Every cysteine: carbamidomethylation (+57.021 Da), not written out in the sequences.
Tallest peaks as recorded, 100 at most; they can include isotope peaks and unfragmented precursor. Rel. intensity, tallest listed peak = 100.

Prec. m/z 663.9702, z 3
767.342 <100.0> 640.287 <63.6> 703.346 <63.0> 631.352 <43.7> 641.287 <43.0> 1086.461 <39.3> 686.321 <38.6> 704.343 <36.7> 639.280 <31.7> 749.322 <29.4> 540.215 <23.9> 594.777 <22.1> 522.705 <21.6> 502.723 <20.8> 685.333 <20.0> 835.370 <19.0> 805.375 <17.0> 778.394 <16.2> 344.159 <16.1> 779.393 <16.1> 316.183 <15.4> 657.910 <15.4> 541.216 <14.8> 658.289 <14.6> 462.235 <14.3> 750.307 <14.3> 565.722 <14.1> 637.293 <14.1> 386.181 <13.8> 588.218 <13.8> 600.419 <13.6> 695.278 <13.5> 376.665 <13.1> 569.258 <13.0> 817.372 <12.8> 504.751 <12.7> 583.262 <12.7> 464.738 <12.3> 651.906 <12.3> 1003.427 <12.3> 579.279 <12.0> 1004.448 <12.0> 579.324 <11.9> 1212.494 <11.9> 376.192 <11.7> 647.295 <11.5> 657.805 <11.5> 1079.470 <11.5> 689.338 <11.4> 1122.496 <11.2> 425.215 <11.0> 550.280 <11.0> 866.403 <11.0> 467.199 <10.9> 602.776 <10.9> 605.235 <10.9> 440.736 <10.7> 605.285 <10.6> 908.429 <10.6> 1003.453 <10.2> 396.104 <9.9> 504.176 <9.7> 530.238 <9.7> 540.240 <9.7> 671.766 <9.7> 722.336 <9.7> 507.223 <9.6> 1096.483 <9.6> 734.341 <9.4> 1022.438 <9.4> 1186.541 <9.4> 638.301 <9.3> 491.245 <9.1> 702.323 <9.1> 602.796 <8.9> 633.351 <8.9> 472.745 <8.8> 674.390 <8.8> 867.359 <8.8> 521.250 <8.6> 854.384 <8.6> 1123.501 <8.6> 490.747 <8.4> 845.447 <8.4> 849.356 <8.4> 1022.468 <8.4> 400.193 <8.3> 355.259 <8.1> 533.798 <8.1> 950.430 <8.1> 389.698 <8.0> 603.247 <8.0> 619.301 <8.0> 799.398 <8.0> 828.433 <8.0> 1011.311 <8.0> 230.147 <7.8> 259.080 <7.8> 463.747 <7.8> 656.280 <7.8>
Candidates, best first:
1) VRVEFM(ox)ETEDVCSSASK (prob. 0.90)
PTMs: oxidation on M6
Molecular formula: C81H132N22O32S2
Monoisotopic mass: 1988.8819 Da
Error: +3.4 ppm
Share of listed intensity explained: 14%
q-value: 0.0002
Observed mass: 1988.889 Da
Order not fixed by the main ion series: V1-F5, E7-T8, D10-V11, C12-K17
Annotation: b5++ 316.18; b6++ 389.70; b8++ 504.75; b9++ 569.26; b5+ 631.35; y6+ 639.28; precursor-NH3+++ 658.29; y12-NH3++ 671.77; b6+ 778.39; b6+ M+1 779.39; y8-H2O+ 835.37; y11+ 1212.49
Apparently also in the isolation window: ADFKVDEDTTVQVDMM(ox)K (3+), giving b4+ 462.24; y4+ 540.22; y6+ 767.34; b7+ 805.38; y7+ 866.40; b10+ 1122.50

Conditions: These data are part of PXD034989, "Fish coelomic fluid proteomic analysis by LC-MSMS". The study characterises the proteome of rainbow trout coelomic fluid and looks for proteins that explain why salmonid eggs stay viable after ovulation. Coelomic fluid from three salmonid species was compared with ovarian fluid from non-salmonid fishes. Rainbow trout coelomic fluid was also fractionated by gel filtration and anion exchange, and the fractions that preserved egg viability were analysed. For digestion, trypsin was used. Data were collected on timsTOF Pro.